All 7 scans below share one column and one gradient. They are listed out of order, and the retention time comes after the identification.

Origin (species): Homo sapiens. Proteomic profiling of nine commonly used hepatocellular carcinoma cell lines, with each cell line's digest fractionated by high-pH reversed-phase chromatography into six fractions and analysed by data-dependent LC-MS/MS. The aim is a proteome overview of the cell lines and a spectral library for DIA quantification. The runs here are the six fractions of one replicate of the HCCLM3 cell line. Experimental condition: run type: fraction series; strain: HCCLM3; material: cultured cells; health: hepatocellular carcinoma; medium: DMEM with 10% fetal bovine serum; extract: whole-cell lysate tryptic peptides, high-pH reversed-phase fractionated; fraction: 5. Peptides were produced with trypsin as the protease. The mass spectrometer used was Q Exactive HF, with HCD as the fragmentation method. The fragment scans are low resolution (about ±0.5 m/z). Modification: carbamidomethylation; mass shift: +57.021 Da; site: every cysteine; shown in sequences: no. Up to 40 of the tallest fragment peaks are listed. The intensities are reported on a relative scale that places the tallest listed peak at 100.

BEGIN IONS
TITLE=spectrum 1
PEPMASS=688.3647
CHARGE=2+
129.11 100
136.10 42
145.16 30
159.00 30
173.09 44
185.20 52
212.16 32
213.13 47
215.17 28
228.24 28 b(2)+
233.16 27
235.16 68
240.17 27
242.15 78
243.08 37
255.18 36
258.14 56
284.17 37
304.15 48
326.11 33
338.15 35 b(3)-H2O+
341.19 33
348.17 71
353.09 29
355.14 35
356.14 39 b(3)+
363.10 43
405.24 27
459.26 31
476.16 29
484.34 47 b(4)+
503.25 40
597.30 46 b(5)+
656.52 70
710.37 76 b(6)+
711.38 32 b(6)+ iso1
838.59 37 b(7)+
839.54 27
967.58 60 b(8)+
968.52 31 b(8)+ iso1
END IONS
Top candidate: KVQQLLQEMTAS (near certain)
Recorded at 53.2 min

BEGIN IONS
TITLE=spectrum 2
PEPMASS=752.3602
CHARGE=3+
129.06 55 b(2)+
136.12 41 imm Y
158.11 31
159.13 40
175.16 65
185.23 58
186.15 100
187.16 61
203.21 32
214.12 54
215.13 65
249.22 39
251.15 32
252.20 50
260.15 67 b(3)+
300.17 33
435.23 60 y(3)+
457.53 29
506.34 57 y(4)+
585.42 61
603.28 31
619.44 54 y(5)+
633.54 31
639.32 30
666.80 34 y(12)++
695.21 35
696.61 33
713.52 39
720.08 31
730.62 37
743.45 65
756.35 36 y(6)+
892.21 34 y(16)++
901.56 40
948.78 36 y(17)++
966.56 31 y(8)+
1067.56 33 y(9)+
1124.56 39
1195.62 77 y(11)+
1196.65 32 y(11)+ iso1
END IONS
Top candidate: GAMVNATDYHGATPLHLACQK (near certain)
Recorded at 41.0 min

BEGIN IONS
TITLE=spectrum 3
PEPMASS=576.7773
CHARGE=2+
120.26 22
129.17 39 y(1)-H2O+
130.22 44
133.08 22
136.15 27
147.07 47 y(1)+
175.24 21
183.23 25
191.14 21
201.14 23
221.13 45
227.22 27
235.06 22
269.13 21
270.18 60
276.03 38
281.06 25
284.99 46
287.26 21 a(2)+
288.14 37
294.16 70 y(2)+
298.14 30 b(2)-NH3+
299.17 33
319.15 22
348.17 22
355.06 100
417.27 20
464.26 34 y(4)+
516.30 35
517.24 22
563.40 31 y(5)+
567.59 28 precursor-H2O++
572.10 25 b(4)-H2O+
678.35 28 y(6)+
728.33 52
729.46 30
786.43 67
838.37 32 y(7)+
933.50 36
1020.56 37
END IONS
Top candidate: QWCDVGIFK (near certain)
Recorded at 58.1 min

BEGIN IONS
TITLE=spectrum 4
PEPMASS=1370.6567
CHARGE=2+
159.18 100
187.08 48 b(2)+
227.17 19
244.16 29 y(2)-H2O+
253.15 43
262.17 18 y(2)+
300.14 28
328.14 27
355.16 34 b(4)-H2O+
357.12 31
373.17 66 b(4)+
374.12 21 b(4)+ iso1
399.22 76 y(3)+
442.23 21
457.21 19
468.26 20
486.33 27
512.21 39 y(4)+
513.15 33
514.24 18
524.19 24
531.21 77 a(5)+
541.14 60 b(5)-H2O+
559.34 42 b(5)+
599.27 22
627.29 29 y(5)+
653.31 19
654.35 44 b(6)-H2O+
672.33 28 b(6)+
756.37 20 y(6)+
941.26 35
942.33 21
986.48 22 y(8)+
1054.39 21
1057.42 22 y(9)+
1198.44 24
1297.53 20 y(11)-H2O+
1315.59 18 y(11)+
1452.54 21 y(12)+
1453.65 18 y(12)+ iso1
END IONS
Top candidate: SVEGWILFVTGVHEEATEEDIHDK (near certain)
Recorded at 75.5 min

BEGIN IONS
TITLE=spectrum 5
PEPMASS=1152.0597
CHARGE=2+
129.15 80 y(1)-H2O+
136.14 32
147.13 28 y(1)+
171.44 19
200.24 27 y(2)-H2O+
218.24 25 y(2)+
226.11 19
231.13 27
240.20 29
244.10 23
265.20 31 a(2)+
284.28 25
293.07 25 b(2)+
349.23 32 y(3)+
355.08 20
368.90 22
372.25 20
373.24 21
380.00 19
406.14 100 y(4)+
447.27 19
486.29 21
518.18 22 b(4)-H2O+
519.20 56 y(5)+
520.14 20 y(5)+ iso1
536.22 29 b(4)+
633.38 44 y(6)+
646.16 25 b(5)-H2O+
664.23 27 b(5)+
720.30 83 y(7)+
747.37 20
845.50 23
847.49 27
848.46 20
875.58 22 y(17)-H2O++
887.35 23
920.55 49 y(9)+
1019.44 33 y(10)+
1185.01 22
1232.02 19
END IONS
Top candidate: YEKDQGSFTEVVSISNLGMAK (near certain)
Recorded at 62.0 min

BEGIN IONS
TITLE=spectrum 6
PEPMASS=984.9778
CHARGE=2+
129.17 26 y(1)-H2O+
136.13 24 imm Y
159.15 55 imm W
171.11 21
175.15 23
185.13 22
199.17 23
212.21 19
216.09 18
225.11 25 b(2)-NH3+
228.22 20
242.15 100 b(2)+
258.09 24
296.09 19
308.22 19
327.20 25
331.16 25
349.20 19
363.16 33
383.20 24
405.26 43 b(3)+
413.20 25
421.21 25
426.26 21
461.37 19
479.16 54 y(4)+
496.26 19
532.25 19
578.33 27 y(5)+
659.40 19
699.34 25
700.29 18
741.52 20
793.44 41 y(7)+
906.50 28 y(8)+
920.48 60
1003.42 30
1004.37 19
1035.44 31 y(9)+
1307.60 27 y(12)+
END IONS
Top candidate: IQYAWANSEISQVCATK (near certain)
Recorded at 56.8 min

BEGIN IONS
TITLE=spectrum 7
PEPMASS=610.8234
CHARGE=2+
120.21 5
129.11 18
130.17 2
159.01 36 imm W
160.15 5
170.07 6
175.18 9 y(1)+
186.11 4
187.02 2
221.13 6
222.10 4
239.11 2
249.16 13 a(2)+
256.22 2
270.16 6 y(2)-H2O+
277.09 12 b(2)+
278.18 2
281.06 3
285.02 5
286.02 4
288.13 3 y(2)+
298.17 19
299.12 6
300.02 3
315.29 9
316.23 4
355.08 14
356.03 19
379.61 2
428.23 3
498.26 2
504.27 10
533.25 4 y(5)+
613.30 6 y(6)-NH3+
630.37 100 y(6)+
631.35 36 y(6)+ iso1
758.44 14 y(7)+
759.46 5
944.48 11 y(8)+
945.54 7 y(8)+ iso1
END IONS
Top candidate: FEWKPASSLR (near certain)
Recorded at 42.1 min